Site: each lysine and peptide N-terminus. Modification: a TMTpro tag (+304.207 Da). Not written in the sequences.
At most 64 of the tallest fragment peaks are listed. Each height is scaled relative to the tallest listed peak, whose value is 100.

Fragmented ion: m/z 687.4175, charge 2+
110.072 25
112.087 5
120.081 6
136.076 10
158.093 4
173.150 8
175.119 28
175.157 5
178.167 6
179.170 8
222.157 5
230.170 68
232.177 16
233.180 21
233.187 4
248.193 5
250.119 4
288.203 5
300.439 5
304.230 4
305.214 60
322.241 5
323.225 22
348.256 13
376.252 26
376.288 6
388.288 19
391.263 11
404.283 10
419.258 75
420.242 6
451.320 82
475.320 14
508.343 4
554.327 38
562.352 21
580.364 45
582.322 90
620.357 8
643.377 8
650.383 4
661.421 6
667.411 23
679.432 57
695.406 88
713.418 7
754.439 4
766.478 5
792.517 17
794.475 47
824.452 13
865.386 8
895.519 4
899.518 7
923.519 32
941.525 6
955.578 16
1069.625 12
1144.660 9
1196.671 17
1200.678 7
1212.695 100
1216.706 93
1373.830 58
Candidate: AVSVM[+31.9898]VK
Probability correct: 90%
Mods: dioxidation on M5
Formula: C48[13C]14H110N10[15N]4O17S
Calculated mass: 1372.8245 Da
Precursor error: -3.0 ppm
Cleavages seen: 6 of 6
Precursor neutral mass: 1372.820 Da
Residues whose order the peaks leave open: none
Fragment ions:
110.072 25 n/a
112.087 5 n/a
120.081 6 n/a
136.076 10 n/a
158.093 4 n/a
173.150 8 n/a
175.119 28 n/a
175.157 5 n/a
178.167 6 n/a
179.170 8 n/a
222.157 5 n/a
230.170 68 n/a
232.177 16 n/a
233.180 21 n/a
233.187 4 n/a
248.193 5 n/a
250.119 4 n/a
288.203 5 n/a
300.439 5 n/a
304.230 4 n/a
305.214 60 intact tag
322.241 5 n/a
323.225 22 n/a
348.256 13 a1+
376.252 26 b1+
376.288 6 n/a
388.288 19 n/a
391.263 11 n/a
404.283 10 n/a
419.258 75 n/a
420.242 6 n/a
451.320 82 y1+
475.320 14 b2+
508.343 4 n/a
554.327 38 n/a
562.352 21 b3+
580.364 45 n/a
582.322 90 n/a
620.357 8 n/a
643.377 8 n/a
650.383 4 n/a
661.421 6 b4+
667.411 23 n/a
679.432 57 n/a
695.406 88 y3-H2O+
713.418 7 y3+
754.439 4 n/a
766.478 5 n/a
792.517 17 n/a
794.475 47 y4-H2O+
824.452 13 b5+
865.386 8 n/a
895.519 4 a6+
899.518 7 y5+
923.519 32 b6+
941.525 6 n/a
955.578 16 n/a
1069.625 12 n/a
1144.660 9 n/a
1196.671 17 n/a
1200.678 7 n/a
1212.695 100 n/a
1216.706 93 n/a
1373.830 58 p+

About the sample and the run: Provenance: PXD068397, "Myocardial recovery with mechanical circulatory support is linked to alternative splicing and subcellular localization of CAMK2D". Sample origin: Homo sapiens. Protein digestion was performed with trypsin. Acquisition was done on Q Exactive HF-X. Fragments with a clear isotope pattern were recalculated as singly charged ions.